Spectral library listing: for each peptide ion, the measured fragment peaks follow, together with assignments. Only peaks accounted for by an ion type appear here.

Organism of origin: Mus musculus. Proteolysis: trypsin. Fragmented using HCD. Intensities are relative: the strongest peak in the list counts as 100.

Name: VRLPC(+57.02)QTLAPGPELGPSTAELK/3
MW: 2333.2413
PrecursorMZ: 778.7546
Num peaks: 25
171.11 9 LG internal
199.11 11 PE-CO internal
227.10 15 PE internal
260.20 12 y2
381.18 17 PGPE internal
419.22 14 b7-H2O^2+
428.23 13 b7^2+
494.26 10 PGPEL internal
520.29 7 b9^2+
571.31 20 y11^2+
683.87 10 y14^2+
701.37 8 b13-H2O^2+
745.41 24 y7
754.41 6 b6
802.43 60 y8
837.44 12 b7-H2O
855.45 17 b7
915.52 21 y9
968.52 26 b8
1011.58 32 a9
1039.57 100 b9
1141.61 15 y11
1193.65 10 b11
1198.63 18 y12
1295.69 46 y13
Chance of being right: 0.99

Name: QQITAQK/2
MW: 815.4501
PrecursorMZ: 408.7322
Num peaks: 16
74.06 8 immonium T
84.05 12 immonium Q-NH3
84.08 57 immonium K-NH3
86.10 43 immonium L/I
101.07 13 a1
101.11 5 immonium K
129.10 100 y1-H2O
130.09 51 y1-NH3
147.11 79 y1
239.11 6 b2-H2O
240.10 11 b2-NH3
258.14 10 y2-NH3
275.17 6 y2
399.72 22 p-H2O^2+
447.25 12 y4
560.34 6 y5
Chance of being right: 0.95

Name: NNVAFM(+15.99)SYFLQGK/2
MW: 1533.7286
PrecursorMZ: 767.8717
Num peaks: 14
120.08 100 immonium F
129.10 60 y1-H2O
130.09 26 y1-NH3
136.08 63 immonium Y
147.11 47 y1
186.12 22 y2-H2O
204.13 20 y2
212.07 13 b2-NH3
229.09 52 b2
328.16 39 b3
332.19 16 y3
445.28 20 y4
842.43 14 y7
1207.57 14 y10
Chance of being right: 0.99

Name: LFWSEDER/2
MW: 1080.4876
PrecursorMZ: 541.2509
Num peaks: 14
84.04 10 immonium E-H2O
86.10 100 immonium L/I
102.06 8 immonium E
120.08 79 immonium F
159.09 43 immonium W
175.12 25 y1
233.16 60 a2
261.16 14 b2
304.16 39 y2
402.66 8 y6-NH3^2+
548.22 5 y4
635.26 32 y5
821.34 42 y6
968.41 5 y7
Chance of being right: 0.99

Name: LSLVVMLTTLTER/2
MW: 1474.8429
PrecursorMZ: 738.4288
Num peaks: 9
175.12 100 y1
201.12 44 b2
296.20 64 b3-H2O
314.21 22 b3
720.38 46 y6
833.47 60 y7
964.51 84 y8
1063.58 84 y9
1162.64 27 y10
Chance of being right: 0.99